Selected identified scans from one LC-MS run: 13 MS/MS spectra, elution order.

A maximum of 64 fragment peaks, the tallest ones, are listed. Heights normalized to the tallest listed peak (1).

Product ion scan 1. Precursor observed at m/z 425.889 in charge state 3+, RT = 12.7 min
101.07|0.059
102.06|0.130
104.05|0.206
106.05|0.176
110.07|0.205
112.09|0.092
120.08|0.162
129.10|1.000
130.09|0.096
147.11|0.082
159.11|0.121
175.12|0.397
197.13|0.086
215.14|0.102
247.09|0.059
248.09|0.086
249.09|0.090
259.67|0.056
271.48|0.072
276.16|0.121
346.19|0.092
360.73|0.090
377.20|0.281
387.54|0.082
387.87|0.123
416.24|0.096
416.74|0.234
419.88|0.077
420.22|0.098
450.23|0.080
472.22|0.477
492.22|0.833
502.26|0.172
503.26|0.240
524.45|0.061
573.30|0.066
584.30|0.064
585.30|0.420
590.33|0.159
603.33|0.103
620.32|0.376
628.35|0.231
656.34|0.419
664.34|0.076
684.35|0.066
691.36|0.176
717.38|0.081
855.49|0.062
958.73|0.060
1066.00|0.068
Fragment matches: 175.12: y1, 377.20: y3, 492.22: y4, 620.32: y5, 691.36: y6, 346.19: y6^2+, 472.22: b4, 585.30: b5, 656.34: b6, 450.23: b8^2+, 628.35: a6, 419.88: precursor-H2O^3+, 420.22: precursor-NH3^3+, 102.06: imm E, 104.05: imm M, 112.09: imm R-NH3
Peptide: DRAEIAKDMAR
Est. probability: 99%
Elemental formula: C51H90N18O18S

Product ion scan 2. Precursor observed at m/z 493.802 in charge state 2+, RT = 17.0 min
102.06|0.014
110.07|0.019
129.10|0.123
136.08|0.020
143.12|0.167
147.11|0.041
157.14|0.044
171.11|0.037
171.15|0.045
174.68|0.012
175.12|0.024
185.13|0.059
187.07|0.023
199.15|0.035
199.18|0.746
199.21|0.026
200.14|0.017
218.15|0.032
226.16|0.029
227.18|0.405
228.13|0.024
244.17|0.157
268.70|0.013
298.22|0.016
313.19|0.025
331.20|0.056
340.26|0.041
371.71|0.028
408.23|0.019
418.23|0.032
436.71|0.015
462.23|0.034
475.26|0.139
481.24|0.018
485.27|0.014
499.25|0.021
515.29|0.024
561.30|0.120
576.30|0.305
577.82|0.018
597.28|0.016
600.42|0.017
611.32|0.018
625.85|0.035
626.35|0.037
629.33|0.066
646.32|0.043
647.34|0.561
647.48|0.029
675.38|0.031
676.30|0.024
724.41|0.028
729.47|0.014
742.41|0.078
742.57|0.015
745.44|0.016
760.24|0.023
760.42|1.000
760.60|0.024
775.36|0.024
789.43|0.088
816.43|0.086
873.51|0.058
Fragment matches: 147.11: y1, 244.17: y2, 331.20: y3, 418.23: y4, 475.26: y5, 576.30: y6, 647.34: y7, 760.42: y8, 873.51: y9, 227.18: b2, 340.26: b3, 129.10: y1-H2O, 226.16: y2-H2O, 313.19: y3-H2O, 629.33: y7-H2O, 742.41: y8-H2O, 371.71: y8-H2O^2+, 199.18: a2, 157.14: internal IA-CO, 185.13: internal IA, 298.22: internal IIA
Peptide: LIIATGSSPK
Est. probability: 99%
Elemental formula: C44H79N11O14

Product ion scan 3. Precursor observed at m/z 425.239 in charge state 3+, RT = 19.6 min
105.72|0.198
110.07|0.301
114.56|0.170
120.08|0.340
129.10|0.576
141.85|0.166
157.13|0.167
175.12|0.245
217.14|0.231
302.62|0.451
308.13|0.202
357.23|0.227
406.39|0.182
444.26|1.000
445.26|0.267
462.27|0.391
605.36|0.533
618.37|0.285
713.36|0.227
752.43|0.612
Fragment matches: 462.27: y4, 618.37: y6, 357.23: b3, 444.26: b4, 713.36: b7, 129.10: y1-H2O
Peptide: RLSSPDGVAMIK
Est. probability: 90%
Elemental formula: C54H96N16O17S

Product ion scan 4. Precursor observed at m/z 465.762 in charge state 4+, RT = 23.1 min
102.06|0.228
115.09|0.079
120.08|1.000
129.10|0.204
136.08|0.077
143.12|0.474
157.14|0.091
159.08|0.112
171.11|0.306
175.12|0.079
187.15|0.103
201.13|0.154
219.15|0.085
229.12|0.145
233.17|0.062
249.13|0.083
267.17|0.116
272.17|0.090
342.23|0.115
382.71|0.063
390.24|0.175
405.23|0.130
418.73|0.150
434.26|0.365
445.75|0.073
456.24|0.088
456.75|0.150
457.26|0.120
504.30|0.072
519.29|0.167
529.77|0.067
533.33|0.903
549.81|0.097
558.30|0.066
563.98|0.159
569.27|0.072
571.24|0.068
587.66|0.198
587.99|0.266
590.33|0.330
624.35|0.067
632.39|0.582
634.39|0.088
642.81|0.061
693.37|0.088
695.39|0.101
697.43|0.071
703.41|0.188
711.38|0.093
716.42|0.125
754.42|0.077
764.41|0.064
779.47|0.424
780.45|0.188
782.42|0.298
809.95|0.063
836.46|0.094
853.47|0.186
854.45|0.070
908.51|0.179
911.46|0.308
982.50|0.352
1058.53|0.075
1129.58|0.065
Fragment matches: 434.26: y3, 533.33: y4, 267.17: y4^2+, 632.39: y5, 779.47: y6, 390.24: y6^2+, 908.51: y7, 809.95: y14^2+, 563.98: y15^3+, 587.66: y16^3+, 171.11: b2, 129.10: y1-H2O, 445.75: y7-H2O^2+, 836.46: y15-H2O^2+, 143.12: a2, 159.08: internal SA, 571.24: internal PGESAE, 102.06: imm E, 120.08: imm F, 587.99: y16^3+ isotope
Peptide: VAAIRPGESAEFVVMRK
Est. probability: 99%
Elemental formula: C82H138N24O23S

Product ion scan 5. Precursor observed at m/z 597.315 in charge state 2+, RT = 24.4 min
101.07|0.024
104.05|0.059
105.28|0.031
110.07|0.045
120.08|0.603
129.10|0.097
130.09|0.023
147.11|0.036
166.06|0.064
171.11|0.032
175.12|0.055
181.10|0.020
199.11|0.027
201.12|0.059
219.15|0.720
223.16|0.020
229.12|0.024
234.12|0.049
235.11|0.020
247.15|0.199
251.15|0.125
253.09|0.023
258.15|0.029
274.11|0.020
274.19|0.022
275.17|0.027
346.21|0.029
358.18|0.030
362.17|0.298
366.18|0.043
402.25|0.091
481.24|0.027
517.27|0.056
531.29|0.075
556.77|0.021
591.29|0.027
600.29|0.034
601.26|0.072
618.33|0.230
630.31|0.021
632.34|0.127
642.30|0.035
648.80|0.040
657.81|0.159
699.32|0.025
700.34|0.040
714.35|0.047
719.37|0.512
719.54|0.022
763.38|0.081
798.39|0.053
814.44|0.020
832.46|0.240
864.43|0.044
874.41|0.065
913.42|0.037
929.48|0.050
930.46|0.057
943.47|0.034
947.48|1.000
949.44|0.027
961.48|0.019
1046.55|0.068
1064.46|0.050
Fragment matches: 175.12: y1, 274.19: y2, 402.25: y3, 517.27: y4, 618.33: y5, 719.37: y6, 832.46: y7, 947.48: y8, 1046.55: y9, 247.15: b2, 362.17: b3, 814.44: y7-H2O, 929.48: y8-H2O, 930.46: y8-NH3, 219.15: a2, 201.12: internal DL-CO, 229.12: internal DL, 101.07: imm Q, 120.08: imm F
Peptide: FVDLTTDQVR
Est. probability: 99%
Elemental formula: C52H84N14O18

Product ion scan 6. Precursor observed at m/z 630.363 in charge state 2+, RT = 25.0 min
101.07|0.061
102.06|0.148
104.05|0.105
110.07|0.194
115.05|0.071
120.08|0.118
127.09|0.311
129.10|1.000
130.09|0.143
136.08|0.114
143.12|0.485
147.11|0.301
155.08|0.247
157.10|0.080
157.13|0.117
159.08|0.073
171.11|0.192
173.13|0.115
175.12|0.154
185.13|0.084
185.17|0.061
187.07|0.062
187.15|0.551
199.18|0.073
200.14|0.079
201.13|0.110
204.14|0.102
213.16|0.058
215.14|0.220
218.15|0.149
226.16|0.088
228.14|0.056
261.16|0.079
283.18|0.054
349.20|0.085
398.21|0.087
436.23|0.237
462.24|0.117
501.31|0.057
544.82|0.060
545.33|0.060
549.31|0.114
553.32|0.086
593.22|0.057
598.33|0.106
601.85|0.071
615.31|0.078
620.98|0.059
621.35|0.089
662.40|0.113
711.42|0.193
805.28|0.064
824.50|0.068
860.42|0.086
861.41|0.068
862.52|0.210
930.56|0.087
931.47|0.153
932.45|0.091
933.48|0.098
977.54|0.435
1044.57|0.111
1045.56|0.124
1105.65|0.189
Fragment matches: 147.11: y1, 218.15: y2, 349.20: y3, 436.23: y4, 549.31: y5, 662.40: y6, 862.52: y8, 977.54: y9, 1105.65: y10, 553.32: y10^2+, 601.85: y11^2+, 155.08: b2, 283.18: b3, 398.21: b4, 598.33: b6, 711.42: b7, 824.50: b8, 129.10: y1-H2O, 130.09: y1-NH3, 200.14: y2-H2O, 201.13: y2-NH3, 544.82: y10-NH3^2+, 127.09: a2, 621.35: precursor-H2O^2+, 104.05: imm M
Peptide: GPKDSLLISMAK
Est. probability: 90%
Elemental formula: C55H98N14O17S

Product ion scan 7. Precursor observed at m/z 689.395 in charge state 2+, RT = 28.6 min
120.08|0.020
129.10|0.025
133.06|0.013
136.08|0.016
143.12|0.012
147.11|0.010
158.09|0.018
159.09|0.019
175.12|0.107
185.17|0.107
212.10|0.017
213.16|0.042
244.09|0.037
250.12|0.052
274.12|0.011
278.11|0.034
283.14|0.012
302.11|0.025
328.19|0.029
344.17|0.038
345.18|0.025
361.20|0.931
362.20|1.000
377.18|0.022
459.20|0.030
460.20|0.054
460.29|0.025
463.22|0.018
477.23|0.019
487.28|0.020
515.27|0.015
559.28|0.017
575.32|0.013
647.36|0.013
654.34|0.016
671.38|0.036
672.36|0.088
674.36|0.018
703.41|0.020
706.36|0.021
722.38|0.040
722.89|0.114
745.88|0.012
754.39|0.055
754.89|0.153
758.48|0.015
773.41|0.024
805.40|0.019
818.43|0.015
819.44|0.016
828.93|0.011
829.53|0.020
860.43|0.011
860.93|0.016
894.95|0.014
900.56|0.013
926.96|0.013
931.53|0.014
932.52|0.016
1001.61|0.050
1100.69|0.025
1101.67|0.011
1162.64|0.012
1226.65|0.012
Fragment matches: 147.11: y1, 758.48: y7, 829.53: y8, 900.56: y9, 1001.61: y10, 1100.69: y11, 278.11: b2, 377.18: b3, 805.40: b8, 129.10: y1-H2O, 250.12: a2, 136.08: imm Y
Peptide: NYVTAAGQITVLK
Est. probability: 90%
Elemental formula: C62H104N16O19
Probable co-eluting peptide: LVDQTPGGAFM(+15.99)LDKDLATR (3+, m/z 688.69): 175.12: y1, 213.16: b2, 328.19: b3, 460.29: y4, 575.32: y5, 703.41: y6, 931.53: y8

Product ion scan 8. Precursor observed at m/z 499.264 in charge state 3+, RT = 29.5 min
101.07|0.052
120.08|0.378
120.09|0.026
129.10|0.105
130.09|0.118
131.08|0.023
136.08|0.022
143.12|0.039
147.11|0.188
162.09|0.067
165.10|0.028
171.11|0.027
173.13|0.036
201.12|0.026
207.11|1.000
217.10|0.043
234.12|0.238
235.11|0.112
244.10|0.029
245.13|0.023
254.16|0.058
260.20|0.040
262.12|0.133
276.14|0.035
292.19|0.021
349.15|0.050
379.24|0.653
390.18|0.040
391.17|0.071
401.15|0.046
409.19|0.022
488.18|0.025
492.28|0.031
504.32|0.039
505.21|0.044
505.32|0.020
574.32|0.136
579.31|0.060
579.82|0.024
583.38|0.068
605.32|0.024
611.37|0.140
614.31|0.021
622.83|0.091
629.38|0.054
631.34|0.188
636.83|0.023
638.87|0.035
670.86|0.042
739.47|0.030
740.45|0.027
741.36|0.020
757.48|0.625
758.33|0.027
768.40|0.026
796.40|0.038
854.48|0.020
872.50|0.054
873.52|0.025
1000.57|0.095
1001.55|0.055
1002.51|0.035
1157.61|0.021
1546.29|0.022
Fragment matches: 147.11: y1, 260.20: y2, 504.32: y4, 757.48: y6, 379.24: y6^2+, 872.50: y7, 1000.57: y8, 574.32: y9^2+, 631.34: y10^2+, 235.11: b2, 349.15: b3, 129.10: y1-H2O, 130.09: y1-NH3, 740.45: y6-NH3, 854.48: y7-H2O, 492.28: y8-NH3^2+, 622.83: y10-NH3^2+, 217.10: b2-H2O, 207.11: a2, 234.12: internal FN-CO, 244.10: internal QD, 245.13: internal PF, 254.16: internal PR, 262.12: internal FN, 276.14: internal FQ, 390.18: internal NFQ, 391.17: internal FQD, 409.19: internal FNF, 505.21: internal NFQD, 611.37: internal PRPFI, 101.07: imm Q, 120.08: imm F
Peptide: SFNFQDPRPFIK
Est. probability: 99%
Elemental formula: C71H102N18O18

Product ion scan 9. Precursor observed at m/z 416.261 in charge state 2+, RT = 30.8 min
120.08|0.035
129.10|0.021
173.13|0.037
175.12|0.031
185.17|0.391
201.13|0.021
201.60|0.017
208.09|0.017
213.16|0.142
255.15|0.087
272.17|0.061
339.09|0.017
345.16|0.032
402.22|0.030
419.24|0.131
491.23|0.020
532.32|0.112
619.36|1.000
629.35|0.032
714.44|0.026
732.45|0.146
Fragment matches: 175.12: y1, 272.17: y2, 419.24: y3, 532.32: y4, 619.36: y5, 732.45: y6, 213.16: b2, 255.15: y2-NH3, 402.22: y3-NH3, 185.17: a2, 173.13: internal LS-CO, 201.13: internal LS, 120.08: imm F
Peptide: VLSLFPR
Est. probability: 99%
Elemental formula: C40H66N10O9

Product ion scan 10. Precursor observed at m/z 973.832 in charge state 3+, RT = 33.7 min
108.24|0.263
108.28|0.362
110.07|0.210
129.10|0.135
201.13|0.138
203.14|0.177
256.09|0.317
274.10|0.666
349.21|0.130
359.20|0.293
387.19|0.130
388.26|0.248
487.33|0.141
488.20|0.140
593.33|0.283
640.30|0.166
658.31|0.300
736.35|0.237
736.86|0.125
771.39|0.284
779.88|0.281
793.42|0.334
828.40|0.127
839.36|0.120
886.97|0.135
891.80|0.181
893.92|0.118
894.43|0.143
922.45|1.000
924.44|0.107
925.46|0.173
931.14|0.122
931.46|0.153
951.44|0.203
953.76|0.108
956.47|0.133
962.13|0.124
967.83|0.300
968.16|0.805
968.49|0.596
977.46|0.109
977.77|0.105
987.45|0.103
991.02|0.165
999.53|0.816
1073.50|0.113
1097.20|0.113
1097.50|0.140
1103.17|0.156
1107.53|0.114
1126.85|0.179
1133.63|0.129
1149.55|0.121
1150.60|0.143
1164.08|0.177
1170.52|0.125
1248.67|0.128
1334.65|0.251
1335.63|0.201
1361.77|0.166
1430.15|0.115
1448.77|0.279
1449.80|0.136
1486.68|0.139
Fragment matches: 349.21: y3, 593.33: y5, 1133.63: y10, 1248.67: y11, 1448.77: y13, 793.42: y14^2+, 999.53: y18^2+, 922.45: b8, 1334.65: b12, 736.35: b13^2+, 779.88: b14^2+, 893.92: b16^2+, 951.44: b17^2+, 1107.53: b20^2+, 1164.08: b21^2+, 129.10: y1-H2O, 991.02: y18-NH3^2+, 967.83: precursor-H2O^3+, 968.16: precursor-NH3^3+, 201.13: internal SL, 110.07: imm H
Peptide: RFAEVGFDPESVHSLDDVGRIPFTTK
Est. probability: 90%
Elemental formula: C131H199N35O41

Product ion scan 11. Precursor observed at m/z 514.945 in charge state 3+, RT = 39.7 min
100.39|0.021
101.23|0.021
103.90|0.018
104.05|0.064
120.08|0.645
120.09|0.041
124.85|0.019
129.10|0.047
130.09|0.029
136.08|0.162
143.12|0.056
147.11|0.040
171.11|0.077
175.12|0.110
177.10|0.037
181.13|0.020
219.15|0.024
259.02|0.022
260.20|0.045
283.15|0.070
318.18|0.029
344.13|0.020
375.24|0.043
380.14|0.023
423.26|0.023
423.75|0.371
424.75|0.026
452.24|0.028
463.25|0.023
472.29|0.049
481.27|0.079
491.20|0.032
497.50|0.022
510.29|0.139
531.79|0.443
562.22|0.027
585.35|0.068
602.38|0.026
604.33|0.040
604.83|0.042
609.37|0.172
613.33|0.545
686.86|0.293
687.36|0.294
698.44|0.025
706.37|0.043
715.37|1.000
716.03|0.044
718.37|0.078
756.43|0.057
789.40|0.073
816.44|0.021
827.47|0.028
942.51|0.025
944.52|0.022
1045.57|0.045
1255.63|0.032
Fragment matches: 175.12: y1, 602.38: y5, 423.75: y7^2+, 481.27: y8^2+, 531.79: y9^2+, 613.33: y10^2+, 686.86: y11^2+, 715.37: y12^2+, 171.11: b2, 318.18: b3, 585.35: y5-NH3, 706.37: y12-H2O^2+, 143.12: a2, 380.14: internal YTD, 104.05: imm M, 120.08: imm F, 136.08: imm Y, 687.36: y11^2+ isotope
Peptide: LGFYTDMLSALRR
Est. probability: 99%
Elemental formula: C69H111N19O19S

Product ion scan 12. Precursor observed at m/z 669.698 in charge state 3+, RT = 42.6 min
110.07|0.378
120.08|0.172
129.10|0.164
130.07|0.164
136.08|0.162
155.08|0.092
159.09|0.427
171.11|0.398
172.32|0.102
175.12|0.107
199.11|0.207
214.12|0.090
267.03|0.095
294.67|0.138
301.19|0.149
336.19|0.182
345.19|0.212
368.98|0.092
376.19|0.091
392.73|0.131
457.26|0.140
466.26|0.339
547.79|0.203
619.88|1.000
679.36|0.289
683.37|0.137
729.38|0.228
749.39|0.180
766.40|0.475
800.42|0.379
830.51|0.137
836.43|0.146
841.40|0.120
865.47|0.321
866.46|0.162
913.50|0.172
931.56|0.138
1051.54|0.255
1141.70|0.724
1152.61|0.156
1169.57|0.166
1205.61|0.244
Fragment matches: 301.19: y3, 729.38: y7, 800.42: y8, 913.50: y9, 457.26: y9^2+, 1205.61: y11, 294.67: b5^2+, 345.19: b6^2+, 466.26: b8^2+, 547.79: b9^2+, 129.10: y1-H2O, 336.19: b6-H2O^2+, 392.73: b7-H2O^2+, 110.07: imm H, 136.08: imm Y
Peptide: HTVLHTLEYLAEALDGPK
Est. probability: 90%
Elemental formula: C91H143N23O28
Probable co-eluting peptide: WTWVSPYMLR (2+, m/z 669.84): 175.12: y1, 679.36: y5, 766.40: y6, 865.47: y7, 1051.54: y8

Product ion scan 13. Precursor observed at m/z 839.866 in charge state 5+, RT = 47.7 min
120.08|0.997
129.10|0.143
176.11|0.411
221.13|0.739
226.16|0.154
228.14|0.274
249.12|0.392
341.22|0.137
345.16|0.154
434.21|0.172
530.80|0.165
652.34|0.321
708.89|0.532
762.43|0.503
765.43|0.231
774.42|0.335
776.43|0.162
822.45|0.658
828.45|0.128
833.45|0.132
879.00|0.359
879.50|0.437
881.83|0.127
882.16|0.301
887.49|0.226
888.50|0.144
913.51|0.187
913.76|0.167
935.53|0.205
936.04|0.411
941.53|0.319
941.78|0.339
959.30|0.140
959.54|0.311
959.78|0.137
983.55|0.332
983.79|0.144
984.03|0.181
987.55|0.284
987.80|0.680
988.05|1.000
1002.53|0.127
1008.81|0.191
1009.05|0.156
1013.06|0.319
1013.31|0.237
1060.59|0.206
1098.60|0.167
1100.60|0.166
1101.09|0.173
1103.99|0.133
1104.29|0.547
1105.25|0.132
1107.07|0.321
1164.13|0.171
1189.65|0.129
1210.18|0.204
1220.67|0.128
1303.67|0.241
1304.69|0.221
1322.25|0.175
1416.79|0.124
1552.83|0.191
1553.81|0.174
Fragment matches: 762.43: y6, 1060.59: y10, 530.80: y10^2+, 1189.65: y11, 1303.67: y12, 652.34: y12^2+, 1416.79: y13, 708.89: y13^2+, 765.43: y14^2+, 822.45: y15^2+, 879.00: y16^2+, 935.53: y17^2+, 1322.25: y24^2+, 881.83: y24^3+, 249.12: b2, 434.21: b4, 1552.83: b15, 1107.07: b21^2+, 983.55: y18-NH3^2+, 345.16: b3-H2O, 221.13: a2, 226.16: internal PK, 228.14: internal NI, 341.22: internal NIL, 120.08: imm F, 879.50: y16^2+ isotope, 882.16: y24^3+ isotope, 936.04: y17^2+ isotope
Peptide: FTNALTTHPVTGQALPKYGTNILINILNEAGGLPTKNFR
Est. probability: 90%
Elemental formula: C190H304N52O55

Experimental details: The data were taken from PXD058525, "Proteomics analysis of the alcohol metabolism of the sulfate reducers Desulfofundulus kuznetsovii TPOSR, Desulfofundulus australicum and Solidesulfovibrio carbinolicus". Experimental condition: material: cells; genotype: wild type; treatment: electron donor: methanol; dose: 20 mM; medium: sulfate basal medium with cobalt and vitamin B12; time: mid-exponential phase. Digestion: trypsin. MS instrument: Orbitrap Exploris 480 | fragmentation: HCD.